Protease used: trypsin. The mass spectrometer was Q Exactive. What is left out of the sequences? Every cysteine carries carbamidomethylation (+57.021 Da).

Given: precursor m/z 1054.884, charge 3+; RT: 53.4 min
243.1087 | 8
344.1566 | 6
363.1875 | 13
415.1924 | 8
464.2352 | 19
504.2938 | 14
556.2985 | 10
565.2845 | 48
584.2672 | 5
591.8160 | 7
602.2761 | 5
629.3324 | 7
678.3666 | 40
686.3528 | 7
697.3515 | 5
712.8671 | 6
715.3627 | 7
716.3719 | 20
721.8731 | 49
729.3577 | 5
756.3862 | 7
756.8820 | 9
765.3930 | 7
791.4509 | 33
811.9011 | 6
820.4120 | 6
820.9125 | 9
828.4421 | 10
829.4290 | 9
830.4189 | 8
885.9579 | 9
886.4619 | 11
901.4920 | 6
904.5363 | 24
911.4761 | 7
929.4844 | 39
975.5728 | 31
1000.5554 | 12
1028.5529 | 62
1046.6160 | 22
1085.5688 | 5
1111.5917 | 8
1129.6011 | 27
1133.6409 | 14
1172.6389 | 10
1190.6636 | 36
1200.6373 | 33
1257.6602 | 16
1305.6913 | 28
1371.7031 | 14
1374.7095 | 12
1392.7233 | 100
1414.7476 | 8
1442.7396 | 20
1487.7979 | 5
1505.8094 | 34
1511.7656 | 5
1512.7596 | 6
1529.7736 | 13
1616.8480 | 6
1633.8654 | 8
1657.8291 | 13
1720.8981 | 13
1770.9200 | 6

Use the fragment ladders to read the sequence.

With m/z 1054.884 and charge 3+, the precursor has a neutral mass of 3161.630 Da.

y-ion ladder, read starting at the C-terminus, from H2O plus a proton (19.018):
y 363.1875: +344.1697 = unidentified residues
y 464.2352: +101.0477 = T
y 565.2845: +101.0493 = T
y 678.3666: +113.0821 = L/I
y 791.4509: +113.0843 = L/I
y 904.5363: +113.0854 = L/I
y 975.5728: +71.0365 = A
y 1046.6160: +71.0432 = A
y 1133.6409: +87.0249 = S
y 1190.6636: +57.0227 = G
y 1305.6913: +115.0277 = D
y 1392.7233: +87.0320 = S
y 1505.8094: +113.0861 = L/I
y 1633.8654: +128.0560 = Q
y 1720.8981: +87.0327 = S
Difference between MH+ and the last y ion: 1441.74 = unidentified residues

In the b series, reading runs from the N-terminus and begins at a proton (1.007):
b 504.2938: +503.2865 = unidentified residues
b 716.3719: +212.0781 = tentatively D + P, order unknown
b 830.4189: +114.0470 = a gap consistent with N, or G + G
b 929.4844: +99.0655 = V
b 1028.5529: +99.0685 = V
b 1129.6011: +101.0482 = T
b 1200.6373: +71.0362 = A
b 1257.6602: +57.0229 = G
b 1371.7031: +114.0429 = N
b 1442.7396: +71.0365 = A
b 1529.7736: +87.0340 = S
b 1657.8291: +128.0555 = Q
b 1770.9200: +113.0909 = L/I

Partial sequence: [503.2865][212.0781][114.0470]VVTAGNASQLSDGSAALLLTT[344.1697]. I and L are not distinguished.

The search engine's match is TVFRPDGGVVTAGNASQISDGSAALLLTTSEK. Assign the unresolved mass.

TVFR accounts for the 503.2865 gap (calc. 503.286).
PD accounts for the 212.0781 gap (calc. 212.080).
GG accounts for the 114.0470 gap (calc. 114.043).
SEK accounts for the 344.1697 gap (calc. 344.170).
Its calculated mass is 3161.620 Da, and the precursor gives 3161.630.

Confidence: confident, 99%
Fragment annotation: 1392.72 [y(14)], 1028.55 [b(10)], 721.87 [b(15)^2], 565.28 [y(5)], 678.37 [y(6)], 929.48 [b(9)], 1190.66 [y(12)], 1505.81 [y(15)], 1200.64 [b(12)], 791.45 [y(7)], 975.57 [y(9)], 1305.69 [y(13)], 1129.60 [b(11)], 904.54 [y(8)], 1046.62 [y(10)], 1442.74 [b(15)], 716.37 [b(6)], 464.24 [y(4)], 1257.66 [b(13)], 504.29 [b(4)], 1371.70 [b(14)], 1133.64 [y(11)], 1657.83 [b(17)], 1529.77 [b(16)], 1720.90 [y(17)], 363.19 [y(3)], 1374.71 [y(14)-H2O], 1000.56 [a(10)], 886.46 [b(18)^2 M+1], 1172.64 [a(12)], 556.30 [b(11)-H2O^2], 820.91 [b(17)-NH3^2], 756.88 [b(16)-NH3^2], 885.96 [b(18)^2], 243.11 [internal-AGN], 1414.75 [a(15)], 830.42 [b(8)], 1633.87 [y(16)], 1111.59 [b(11)-H2O], 591.82 [b(12)-H2O^2], 629.33 [b(13)^2], 765.39 [b(16)^2], 686.35 [b(14)^2], 756.39 [b(16)-H2O^2], 911.48 [b(9)-H2O], 712.87 [b(15)-H2O^2], 1616.85 [y(16)-NH3], 901.49 [a(9)], 820.41 [b(17)-H2O^2], 1770.92 [b(18)], 1512.76 [b(16)-H2O M+1], 344.16 [internal-TAGN], 1511.77 [b(16)-H2O], 1487.80 [y(15)-H2O]